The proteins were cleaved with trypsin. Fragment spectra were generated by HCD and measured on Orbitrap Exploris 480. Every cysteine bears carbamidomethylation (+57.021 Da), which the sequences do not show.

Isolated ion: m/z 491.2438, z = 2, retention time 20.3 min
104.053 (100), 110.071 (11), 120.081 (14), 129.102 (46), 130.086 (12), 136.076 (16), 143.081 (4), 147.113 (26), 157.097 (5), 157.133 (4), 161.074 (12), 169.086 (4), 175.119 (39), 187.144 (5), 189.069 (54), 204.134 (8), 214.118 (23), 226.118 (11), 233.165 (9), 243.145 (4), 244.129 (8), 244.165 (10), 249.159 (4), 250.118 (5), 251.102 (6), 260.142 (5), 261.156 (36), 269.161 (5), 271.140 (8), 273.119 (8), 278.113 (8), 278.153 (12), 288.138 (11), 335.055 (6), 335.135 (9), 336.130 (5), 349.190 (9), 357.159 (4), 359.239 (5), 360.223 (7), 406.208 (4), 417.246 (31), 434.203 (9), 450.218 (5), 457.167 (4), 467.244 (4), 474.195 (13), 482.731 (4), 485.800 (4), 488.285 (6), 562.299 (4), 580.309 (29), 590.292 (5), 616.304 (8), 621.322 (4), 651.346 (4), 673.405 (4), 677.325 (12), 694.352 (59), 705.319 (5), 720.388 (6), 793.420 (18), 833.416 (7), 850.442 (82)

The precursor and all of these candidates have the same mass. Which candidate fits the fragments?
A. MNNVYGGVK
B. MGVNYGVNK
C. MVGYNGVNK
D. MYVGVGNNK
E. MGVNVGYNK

MGVNYGVNK (B). For the b and y ions, the match counts are 3 for A, 10 for B, 7 for C, 3 for D and 8 for E.

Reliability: 99%
Peak identities: {"imm M": 104.053, "y8": 850.442, "y6": 694.352, "b2": 189.069, "y1-H2O": 129.102, "y2": 261.156, "y4": 417.246, "y5": 580.309, "y1": 147.113, "int. VN": 214.118, "y7": 793.420, "imm Y": 136.076, "y1-NH3": 130.086, "y6-NH3": 677.325, "a2": 161.074, "b3": 288.138, "int. NYG": 335.135, "int. GVNY": 434.203, "int. NY": 278.113, "int. GVN": 271.140, "y2-NH3": 244.129, "y3": 360.223, "y8-NH3": 833.416, "a3": 260.142, "int. GV": 157.097, "int. NY-CO": 250.118, "y2-H2O": 243.145, "parent-NH3++": 482.731}